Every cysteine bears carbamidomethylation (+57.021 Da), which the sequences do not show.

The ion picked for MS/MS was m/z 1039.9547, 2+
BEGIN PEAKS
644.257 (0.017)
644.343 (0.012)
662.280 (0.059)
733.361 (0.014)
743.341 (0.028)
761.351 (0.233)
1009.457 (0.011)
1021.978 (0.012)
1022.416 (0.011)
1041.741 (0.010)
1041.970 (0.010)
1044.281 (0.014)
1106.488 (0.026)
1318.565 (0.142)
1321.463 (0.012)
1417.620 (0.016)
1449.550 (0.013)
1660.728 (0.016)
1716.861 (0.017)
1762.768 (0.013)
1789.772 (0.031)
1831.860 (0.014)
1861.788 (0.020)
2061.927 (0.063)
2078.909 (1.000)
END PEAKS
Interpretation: AFAEN(deam)GAVPDPNSTDNAEMK
Est. probability: 0.85
Modified residues: deamidation on N5; Elemental formula: C86H131N23O35S; Precursor mass error: +2.4 ppm; Explained intensity: 86%; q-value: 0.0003
Annotated peaks: 1106.49 = y10; 1318.57 = y12; 1417.62 = y13; 1660.73 = y16; 1789.77 = y17; 662.28 = b7; 761.35 = b8; 743.34 = b8-H2O; 733.36 = a8; 2078.91 = parent

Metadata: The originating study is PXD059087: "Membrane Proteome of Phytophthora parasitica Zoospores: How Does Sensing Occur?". This sample is of Phytophthora nicotianae origin. Sample conditions: material: zoospore flagella membrane fraction; time: zoospore stage; medium: V8 liquid medium, then 2% water agar for 7 days, zoospores released in water; extract: membrane-enriched (Mem-PER), SDS-PAGE gel band in-gel tryptic digest. Digest: trypsin. The spectra were recorded on timsTOF Pro.